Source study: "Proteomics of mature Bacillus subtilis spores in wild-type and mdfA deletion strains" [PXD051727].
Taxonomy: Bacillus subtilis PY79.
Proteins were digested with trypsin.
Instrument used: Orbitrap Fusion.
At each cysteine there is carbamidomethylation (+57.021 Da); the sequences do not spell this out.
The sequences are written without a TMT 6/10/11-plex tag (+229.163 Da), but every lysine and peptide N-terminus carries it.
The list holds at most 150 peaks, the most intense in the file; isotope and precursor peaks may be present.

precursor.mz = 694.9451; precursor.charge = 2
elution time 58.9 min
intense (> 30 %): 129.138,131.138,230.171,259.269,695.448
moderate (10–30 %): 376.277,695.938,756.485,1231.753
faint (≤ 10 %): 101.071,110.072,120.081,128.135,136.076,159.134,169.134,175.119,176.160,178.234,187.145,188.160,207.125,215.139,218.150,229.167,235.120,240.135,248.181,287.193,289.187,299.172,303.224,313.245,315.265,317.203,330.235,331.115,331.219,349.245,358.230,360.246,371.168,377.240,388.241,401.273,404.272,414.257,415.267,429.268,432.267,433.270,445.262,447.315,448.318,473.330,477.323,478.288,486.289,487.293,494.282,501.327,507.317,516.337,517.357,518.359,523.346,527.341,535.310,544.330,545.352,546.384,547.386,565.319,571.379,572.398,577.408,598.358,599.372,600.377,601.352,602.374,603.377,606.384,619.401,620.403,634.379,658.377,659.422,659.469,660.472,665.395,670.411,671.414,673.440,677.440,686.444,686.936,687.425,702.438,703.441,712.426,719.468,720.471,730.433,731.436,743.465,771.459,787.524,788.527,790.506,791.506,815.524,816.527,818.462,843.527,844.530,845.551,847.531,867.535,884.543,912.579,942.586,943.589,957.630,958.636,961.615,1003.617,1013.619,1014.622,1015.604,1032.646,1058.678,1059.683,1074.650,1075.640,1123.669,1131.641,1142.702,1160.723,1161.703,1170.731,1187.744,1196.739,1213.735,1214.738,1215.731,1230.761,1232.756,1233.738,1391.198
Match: TTIGQLVAK, probability 0.99
PTMs: only the fixed ones
Formula: C57[13C]8H115N13[15N]2O17
Matched intensity: 34%
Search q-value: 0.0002
Protein: Shikimate kinase (aroK, P37944)
Residues: 25-33
Organism: Bacillus subtilis
Fragment assignments:
131.138 reporter ion
129.138 reporter ion
230.171 intact tag
376.277 y1
730.433 b5
447.315 y2
432.267 b2
331.219 b1
546.384 y3
731.436 b5 13C
602.374 b4
942.586 b7
943.589 b7 13C
1013.619 b8
545.352 b3
702.438 a5
517.357 a3
659.469 y4
303.224 a1
1014.622 b8 13C
330.235 y4 2+
404.272 a2
547.386 y3 13C
448.318 y2 13C
299.172 internal-IGQ
660.472 y4 13C
414.257 b2-H2O
433.270 b2 13C
787.524 y5
1058.678 y8
527.341 b3-H2O
603.377 b4 13C
703.441 a5 13C
788.527 y5 13C
957.630 y7
128.135 reporter ion
101.071 immonium Q
518.359 a3 13C
712.426 b5-H2O
Probable co-eluting peptide: SAGVGGIIMK (2+), giving b2 388.241, b3 445.262, y2 507.317, b4 544.330, b5 601.352, y3 620.403, b6 658.377, b7 771.459, y5 790.506, y6 847.531, b8 884.543, y8 1003.617